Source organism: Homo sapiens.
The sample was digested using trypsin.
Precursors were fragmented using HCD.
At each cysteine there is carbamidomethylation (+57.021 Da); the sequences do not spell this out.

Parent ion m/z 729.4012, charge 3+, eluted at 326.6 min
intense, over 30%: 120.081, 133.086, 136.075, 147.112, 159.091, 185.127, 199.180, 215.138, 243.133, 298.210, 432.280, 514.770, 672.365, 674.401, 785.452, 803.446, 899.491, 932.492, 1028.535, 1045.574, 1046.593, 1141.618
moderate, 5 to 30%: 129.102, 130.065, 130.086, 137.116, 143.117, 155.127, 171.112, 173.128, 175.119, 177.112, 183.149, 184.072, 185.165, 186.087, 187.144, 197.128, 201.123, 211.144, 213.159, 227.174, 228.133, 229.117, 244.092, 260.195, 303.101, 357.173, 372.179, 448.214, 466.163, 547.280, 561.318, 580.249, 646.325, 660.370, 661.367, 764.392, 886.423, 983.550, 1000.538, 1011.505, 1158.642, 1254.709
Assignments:
ion	m/z
y1	147.112
y2	260.195
y4	432.280
y5	561.318
y6	674.401
y7	803.446
y8	932.492
y9	1045.574
b6	672.365
b7	785.452
b8	899.491
b9	1028.535
b9++	514.770
b10	1141.618
b11	1254.709
y1-H2O	129.102
y1-NH3	130.086
b9-NH3	1011.505
a9	1000.538
internal LS-CO	173.128
internal AI	185.127
internal IL-CO	199.180
internal LS	201.123
internal EL-CO	215.138
internal IL	227.174
internal LN	228.133
internal EL	243.133
internal NE	244.092
internal ELN	357.173
Sequence: RLSVSELNEILEEIETAIK
How sure: very strong
Other candidates: nothing close
Molecular formula: C95H164N24O34
Monoisotopic mass: 2185.1842 Da
Precursor error: -1.1 ppm
Organism: Homo sapiens
Observed mass: 2185.182 Da